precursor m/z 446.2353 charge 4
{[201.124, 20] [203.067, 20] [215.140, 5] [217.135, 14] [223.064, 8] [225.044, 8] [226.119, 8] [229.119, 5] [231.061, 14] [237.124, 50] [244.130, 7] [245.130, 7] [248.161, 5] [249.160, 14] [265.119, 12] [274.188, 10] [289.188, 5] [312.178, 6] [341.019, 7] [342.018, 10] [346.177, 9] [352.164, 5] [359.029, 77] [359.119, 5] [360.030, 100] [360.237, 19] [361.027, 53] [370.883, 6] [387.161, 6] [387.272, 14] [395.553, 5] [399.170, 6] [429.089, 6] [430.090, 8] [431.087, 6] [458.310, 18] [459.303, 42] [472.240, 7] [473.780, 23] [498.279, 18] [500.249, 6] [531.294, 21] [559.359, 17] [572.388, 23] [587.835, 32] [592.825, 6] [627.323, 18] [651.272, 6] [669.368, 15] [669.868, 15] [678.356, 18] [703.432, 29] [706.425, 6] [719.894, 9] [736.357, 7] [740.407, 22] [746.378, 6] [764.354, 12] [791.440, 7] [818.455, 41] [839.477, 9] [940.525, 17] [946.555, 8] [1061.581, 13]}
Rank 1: DDLTYLDKDMLVK[Carbamidomethyl]R
Est. probability: 75%
Alternative assignments: other, 25%
Peak assignments: 203.067 (a2), 231.061 (b2), 360.237 (y2), 459.303 (y3), 472.240 (LDKD internal), 473.780 (y7^2), 531.294 (y8^2), 572.388 (y4), 587.835 (y9^2), 669.368 (y10^2), 669.868 (y10^2 M+1), 703.432 (y5), 719.894 (y11^2), 818.455 (y6), 946.555 (y7), 1061.581 (y8)

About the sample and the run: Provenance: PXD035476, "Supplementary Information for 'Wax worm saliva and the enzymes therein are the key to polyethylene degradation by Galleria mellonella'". The sample was taken from Galleria mellonella. Sample details: material: saliva; time: larva; medium: beeswax. Proteolysis: trypsin. Data were collected on Q Exactive HF.